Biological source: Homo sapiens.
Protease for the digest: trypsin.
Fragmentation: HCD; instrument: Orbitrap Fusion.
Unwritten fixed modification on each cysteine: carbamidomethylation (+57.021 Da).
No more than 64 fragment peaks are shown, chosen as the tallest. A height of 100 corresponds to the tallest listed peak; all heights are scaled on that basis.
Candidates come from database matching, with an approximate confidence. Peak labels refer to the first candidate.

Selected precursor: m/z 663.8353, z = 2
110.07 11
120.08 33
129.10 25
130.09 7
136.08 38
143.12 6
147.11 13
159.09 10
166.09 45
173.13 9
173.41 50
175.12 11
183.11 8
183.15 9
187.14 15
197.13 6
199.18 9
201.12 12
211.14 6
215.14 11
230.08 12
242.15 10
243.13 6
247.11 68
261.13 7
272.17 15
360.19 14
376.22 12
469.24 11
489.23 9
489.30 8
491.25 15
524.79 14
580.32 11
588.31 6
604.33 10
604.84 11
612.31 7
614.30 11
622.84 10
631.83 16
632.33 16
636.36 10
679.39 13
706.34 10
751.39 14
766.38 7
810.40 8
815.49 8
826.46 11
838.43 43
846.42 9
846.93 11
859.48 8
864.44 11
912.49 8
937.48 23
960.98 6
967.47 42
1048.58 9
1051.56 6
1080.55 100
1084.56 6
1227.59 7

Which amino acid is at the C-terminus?
K (lysine).

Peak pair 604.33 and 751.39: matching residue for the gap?
Here the gap is 147.06, a match for phenylalanine (F) with its residue mass of 147.07.

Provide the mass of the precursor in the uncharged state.
By the relation M = (m/z − 1.00728) × 2, M is 1325.656 Da.

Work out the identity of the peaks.
120.08 = Imm-F | 129.10 = y1-H2O | 130.09 = y1-NH3 | 147.11 = y1 | 183.11 = b2-CH4SO | 247.11 = b2 | 360.19 = b3 | 376.22 = y3 | 489.23 = b4 | 491.25 = y4 | 604.33 = y5 | 614.30 = y10 2+ | 631.83 = p-CH4SO 2+ | 632.33 = p-CH4SO 2+ M+1 | 751.39 = y6 | 838.43 = y7 | 967.47 = y8 | 1080.55 = y9 | 1227.59 = y10

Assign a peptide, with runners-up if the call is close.
VM(+15.99)LESFIDTQK
Est. probability: 99%
Next best: nothing close

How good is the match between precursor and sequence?
Calculated m/z 663.8341 implies an error of +1.8 ppm.

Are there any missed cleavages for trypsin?
Missed cleavages: none.

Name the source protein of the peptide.
DNA replication licensing factor MCM2 (MCM2, P49736), residues 797 to 807.

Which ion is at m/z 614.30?
The m/z 614.30 peak is y10 2+, meaning the last 10 residues (MLESFIDTQK), charge 2+.